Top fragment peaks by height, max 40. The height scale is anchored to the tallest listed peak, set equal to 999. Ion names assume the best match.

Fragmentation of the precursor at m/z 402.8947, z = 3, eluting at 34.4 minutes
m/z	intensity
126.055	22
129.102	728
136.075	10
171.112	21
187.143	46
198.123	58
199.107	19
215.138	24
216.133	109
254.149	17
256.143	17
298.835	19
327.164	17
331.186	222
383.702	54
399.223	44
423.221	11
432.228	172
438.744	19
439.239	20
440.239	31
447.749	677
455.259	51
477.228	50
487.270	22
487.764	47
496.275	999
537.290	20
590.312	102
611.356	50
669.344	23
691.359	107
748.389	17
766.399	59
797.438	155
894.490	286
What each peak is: y5 = 455.259, y6 = 611.356, y7 = 797.438, y7^2 = 399.223, y8 = 894.490, y8^2 = 447.749, y8^3 = 298.835, y9^2 = 496.275, y9^3 = 331.186, b2 = 216.133, y1-H2O = 129.102, y8-NH3^2 = 439.239, y9-NH3^2 = 487.764, b2-H2O = 198.123, b2-NH3 = 199.107, internal PWR = 440.239, internal PPWR = 537.290
Candidate: SKPPWRPPGGK
ID confidence: almost certain
Mods: none; Matched intensity: 81%; Backbone bonds with an ion: 5 of 10; Protein match: Sperm acrosome-associated protein 9 (SPACA9, Q96E40); Protein's organism: Homo sapiens; Order not fixed by the main ion series: S1-K2, P7-K11

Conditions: The sample analysed here came from Homo sapiens. Fragmentation method: HCD.